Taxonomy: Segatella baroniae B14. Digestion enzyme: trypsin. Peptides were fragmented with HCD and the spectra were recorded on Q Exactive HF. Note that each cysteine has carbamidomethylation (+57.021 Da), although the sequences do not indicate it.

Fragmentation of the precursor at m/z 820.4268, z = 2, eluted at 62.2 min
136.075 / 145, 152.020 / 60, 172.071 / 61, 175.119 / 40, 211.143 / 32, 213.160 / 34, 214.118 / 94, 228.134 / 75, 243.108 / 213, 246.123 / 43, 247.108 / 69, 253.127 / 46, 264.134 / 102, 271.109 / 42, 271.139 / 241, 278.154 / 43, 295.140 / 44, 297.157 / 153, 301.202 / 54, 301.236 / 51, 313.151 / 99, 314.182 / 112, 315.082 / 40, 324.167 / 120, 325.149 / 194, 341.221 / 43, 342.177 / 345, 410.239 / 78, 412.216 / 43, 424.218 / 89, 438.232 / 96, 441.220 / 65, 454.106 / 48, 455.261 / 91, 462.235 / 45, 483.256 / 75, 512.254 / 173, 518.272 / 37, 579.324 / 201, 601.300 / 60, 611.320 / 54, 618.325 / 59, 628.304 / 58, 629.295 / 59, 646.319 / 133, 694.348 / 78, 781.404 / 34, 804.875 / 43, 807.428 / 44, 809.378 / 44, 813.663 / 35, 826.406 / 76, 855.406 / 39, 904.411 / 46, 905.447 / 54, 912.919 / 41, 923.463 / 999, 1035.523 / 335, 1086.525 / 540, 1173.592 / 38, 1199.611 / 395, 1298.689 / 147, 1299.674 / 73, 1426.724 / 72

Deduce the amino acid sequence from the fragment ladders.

Precursor at m/z 820.4268 and 2+, hence neutral mass 1638.839 Da.

We read the y series from the C-terminus, starting from water plus a proton (19.018):
y2 278.154: +259.136 = a gap consistent with K + M
y3 441.220: +163.066 = Y
y4 512.254: +71.034 = A
y5 611.320: +99.066 = V
y7 826.406: +215.086 = a gap consistent with N + T, or Q + S
y8 923.463: +97.057 = P
y9 1086.525: +163.062 = Y
y10 1199.611: +113.086 = L/I
y11 1298.689: +99.078 = V
MH+ - last y ion: 341.16 = residues left unassigned

The b series is read from the N-terminus and starts from a proton (1.007):
b2 214.118: +213.111 = a gap consistent with G + R, or N + V
b3 271.139: +57.021 = G
b4 342.177: +71.038 = A

So far the sequence reads [213.111]GAVLYP[215.086]VAY[259.136], with masses in place of the unread parts. L is written for L/I.

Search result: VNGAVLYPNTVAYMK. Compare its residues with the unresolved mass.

VN weighs 213.111, for the gap of 213.111.
NT weighs 215.091, for the gap of 215.086.
MK weighs 259.135, for the gap of 259.136.
The peptide's calculated mass is 1638.844 Da.

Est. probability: 99%
Fragment ions:
136.075: imm. Y
172.071: internal NG
213.160: internal VL
214.118: b2
228.134: internal GAV
243.108: internal NGA
253.127: b3-H2O
271.139: b3
278.154: y2
295.140: internal PNT-H2O
313.151: internal PNT
314.182: a4
324.167: b4-H2O
325.149: b4-NH3
342.177: b4
412.216: internal PNTV
424.218: b5-NH3
441.220: y3
462.235: y8++
483.256: internal PNTVA
512.254: y4
611.320: y5
646.319: internal PNTVAY
809.378: y7-NH3
826.406: y7
905.447: y8-H2O
923.463: y8
1086.525: y9
1199.611: y10
1298.689: y11
1426.724: y13